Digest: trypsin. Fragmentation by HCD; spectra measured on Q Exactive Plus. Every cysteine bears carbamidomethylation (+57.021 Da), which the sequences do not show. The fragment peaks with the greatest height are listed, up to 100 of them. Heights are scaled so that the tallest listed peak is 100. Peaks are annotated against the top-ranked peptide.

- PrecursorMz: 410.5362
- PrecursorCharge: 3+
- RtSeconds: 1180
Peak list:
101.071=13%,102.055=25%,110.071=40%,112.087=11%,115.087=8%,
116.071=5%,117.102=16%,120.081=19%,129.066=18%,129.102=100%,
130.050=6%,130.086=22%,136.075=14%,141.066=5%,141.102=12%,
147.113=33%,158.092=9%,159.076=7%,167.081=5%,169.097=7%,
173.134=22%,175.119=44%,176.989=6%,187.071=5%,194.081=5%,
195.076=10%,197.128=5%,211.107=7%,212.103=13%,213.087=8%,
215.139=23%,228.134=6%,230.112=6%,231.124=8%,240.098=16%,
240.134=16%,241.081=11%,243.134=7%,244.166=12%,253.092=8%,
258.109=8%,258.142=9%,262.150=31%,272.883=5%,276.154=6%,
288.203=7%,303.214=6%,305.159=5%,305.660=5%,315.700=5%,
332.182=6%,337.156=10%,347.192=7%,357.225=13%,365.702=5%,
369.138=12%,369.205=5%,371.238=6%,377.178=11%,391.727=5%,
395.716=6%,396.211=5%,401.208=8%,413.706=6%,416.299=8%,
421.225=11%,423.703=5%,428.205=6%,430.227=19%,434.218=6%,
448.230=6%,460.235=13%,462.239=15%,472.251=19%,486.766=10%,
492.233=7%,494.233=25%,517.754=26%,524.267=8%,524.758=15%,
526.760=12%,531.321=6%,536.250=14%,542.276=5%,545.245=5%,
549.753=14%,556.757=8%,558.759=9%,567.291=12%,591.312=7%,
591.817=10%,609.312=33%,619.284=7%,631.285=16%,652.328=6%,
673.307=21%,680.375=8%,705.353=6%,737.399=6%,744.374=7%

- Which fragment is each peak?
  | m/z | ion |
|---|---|
| 102.06 | immonium E |
| 110.07 | immonium H |
| 112.09 | immonium R-NH3 |
| 158.09 | y1-NH3 |
| 175.12 | y1 |
| 215.14 | a2 |
| 243.13 | b2 |
| 305.16 | y5-CH4SO^2 |
| 337.16 | y5^2 |
| 357.23 | y3-CH4SO |
| 369.21 | y6-CH4SO^2 |
| 401.21 | y6^2 |
| 421.23 | y3 |
| 462.24 | y8-CH4SO^2 |
| 472.25 | y4-CH4SO |
| 494.23 | y8^2 |
| 526.76 | y9-CH4SO^2 |
| 536.25 | y4 |
| 549.75 | y9-H2O^2 |
| 558.76 | y9^2 |
| 609.31 | y5-CH4SO |
| 673.31 | y5 |

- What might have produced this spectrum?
  IEGEKHDM[Oxidation]VR
Probability: 0.99
Lower-ranked matches: none in contention

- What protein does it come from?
  Beta-catenin-like protein 1 (CTNNBL1, Q8WYA6), residues 459 to 468.

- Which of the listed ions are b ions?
  b2.

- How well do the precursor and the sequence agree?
  Against the calculated m/z of 410.5363, the error is -0.2 ppm.

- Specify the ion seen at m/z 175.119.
  m/z 175.119 represents y1, namely the last residue (R), charge 1+.